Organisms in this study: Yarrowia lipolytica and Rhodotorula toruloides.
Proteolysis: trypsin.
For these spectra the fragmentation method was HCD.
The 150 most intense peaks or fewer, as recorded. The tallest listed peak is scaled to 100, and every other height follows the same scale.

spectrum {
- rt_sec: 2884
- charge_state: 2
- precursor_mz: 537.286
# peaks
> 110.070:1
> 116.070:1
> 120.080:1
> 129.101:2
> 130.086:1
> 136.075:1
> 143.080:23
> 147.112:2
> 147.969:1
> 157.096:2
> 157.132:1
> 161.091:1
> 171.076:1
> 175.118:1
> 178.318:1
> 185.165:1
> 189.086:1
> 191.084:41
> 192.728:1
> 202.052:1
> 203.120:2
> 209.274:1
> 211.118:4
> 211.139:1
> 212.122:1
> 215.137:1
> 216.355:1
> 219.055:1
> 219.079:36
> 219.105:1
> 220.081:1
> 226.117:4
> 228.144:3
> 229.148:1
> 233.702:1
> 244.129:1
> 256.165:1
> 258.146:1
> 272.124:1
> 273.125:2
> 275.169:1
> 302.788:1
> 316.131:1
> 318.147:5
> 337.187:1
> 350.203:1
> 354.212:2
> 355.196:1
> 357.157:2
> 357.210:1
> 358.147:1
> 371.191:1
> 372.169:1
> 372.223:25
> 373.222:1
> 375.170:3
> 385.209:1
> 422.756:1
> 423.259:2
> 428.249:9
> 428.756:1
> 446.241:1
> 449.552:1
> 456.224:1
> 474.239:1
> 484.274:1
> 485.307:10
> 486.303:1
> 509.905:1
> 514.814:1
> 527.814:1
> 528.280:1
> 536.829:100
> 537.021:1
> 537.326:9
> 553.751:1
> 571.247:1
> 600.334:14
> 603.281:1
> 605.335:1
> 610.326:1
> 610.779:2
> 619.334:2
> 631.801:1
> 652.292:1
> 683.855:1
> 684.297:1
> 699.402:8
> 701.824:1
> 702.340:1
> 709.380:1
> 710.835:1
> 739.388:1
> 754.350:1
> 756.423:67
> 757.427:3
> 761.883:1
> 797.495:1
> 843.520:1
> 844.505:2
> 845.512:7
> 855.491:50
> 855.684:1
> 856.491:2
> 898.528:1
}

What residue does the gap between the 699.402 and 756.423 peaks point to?
Observed difference: 57.021. Matching residue: glycine (G). Residue mass: 57.021.

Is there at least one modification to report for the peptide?
No reportable modification.

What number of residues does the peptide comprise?
Peptide length = 10 residues.

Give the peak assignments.
129.101,y1-H2O
130.086,y1-NH3
147.112,y1
157.096,internal-VG
191.084,a2
219.079,b2
220.081,b2 iso1
226.117,internal-PQ
256.165,internal-VGV
258.146,y2-NH3
272.124,internal-GVD
275.169,y2
318.147,b3
350.203,y6(2+)
354.212,y3-H2O
355.196,y3-NH3
357.157,b4-H2O
371.191,internal-VGVD
372.223,y3
373.222,y3 iso1
375.170,b4
385.209,internal-GVDL
428.249,y8(2+)
446.241,a5
456.224,b5-H2O
474.239,b5
485.307,y4
528.280,precursor-H2O(2+)
571.247,b6-H2O
600.334,y5
699.402,y6
702.340,b7
756.423,y7
757.427,y7 iso1
855.491,y8
856.491,y8 iso1

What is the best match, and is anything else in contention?
SMVGVDLPQK
Estimated probability: 99%

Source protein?
Phosphoglycerate kinase (Rt10032_c02g0640, A0A511K8E3, Rhodotorula toruloides), residues 178 to 187; it is shared, with other genes numbering 1.

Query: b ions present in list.
b2, b3, b4, b5 and b7.

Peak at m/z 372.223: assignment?
The peak at m/z 372.223 belongs to y3, i.e. the last 3 residues (PQK), charge 1+.